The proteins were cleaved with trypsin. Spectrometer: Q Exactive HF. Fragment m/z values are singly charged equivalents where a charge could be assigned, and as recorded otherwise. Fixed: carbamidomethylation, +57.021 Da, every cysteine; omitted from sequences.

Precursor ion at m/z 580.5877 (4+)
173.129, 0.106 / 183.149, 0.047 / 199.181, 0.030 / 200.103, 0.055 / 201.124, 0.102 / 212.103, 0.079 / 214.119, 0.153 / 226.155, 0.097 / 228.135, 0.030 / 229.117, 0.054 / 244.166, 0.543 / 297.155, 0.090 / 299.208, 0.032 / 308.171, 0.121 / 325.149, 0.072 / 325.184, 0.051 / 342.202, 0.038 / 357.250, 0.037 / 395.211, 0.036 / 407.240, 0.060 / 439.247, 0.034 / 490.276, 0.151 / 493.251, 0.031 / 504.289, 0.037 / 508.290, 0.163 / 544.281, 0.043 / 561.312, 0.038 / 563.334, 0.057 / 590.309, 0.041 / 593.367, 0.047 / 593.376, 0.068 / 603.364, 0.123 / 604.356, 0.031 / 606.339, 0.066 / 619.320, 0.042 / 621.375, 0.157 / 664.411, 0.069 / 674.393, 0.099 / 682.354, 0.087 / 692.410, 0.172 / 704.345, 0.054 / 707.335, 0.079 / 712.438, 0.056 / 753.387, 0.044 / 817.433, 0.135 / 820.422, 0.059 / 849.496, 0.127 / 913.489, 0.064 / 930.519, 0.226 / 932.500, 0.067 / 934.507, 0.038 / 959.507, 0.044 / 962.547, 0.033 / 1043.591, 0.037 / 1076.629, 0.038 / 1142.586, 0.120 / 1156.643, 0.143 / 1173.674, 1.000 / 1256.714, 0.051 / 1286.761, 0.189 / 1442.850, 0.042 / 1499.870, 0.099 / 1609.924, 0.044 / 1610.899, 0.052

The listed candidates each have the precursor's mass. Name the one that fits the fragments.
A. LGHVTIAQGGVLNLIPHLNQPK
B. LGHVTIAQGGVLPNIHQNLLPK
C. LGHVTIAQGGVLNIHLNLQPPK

B, that is, LGHVTIAQGGVLPNIHQNLLPK. b and y ion matches: 12 for A, 16 for B and 13 for C.

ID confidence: 0.99
Peak identities: [(173.129, "int(VT-CO)"), (200.103, "int(AQ)"), (201.124, "int(VT)"), (212.103, "int(PN)"), (214.119, "int(GGV)"), (226.155, "y2-H2O+"), (228.135, "int(NI)"), (244.166, "y2+"), (308.171, "b3+"), (325.184, "int(LPN)"), (357.250, "y3+"), (407.240, "b4+"), (439.247, "b9++"), (490.276, "b5-H2O+"), (493.251, "int(NIHQ)"), (508.290, "b5+"), (590.309, "int(PNIHQ)"), (593.376, "a6+"), (603.364, "b6-H2O+"), (621.375, "b6+"), (664.411, "a7+"), (674.393, "b7-H2O+"), (692.410, "b7+"), (704.345, "int(PNIHQN)"), (712.438, "y6+"), (849.496, "y7+"), (934.507, "b10+"), (1076.629, "y9+"), (1156.643, "y10-NH3+"), (1173.674, "y10+"), (1286.761, "y11+"), (1442.850, "y13+"), (1499.870, "y14+"), (1610.899, "y15-NH3+")]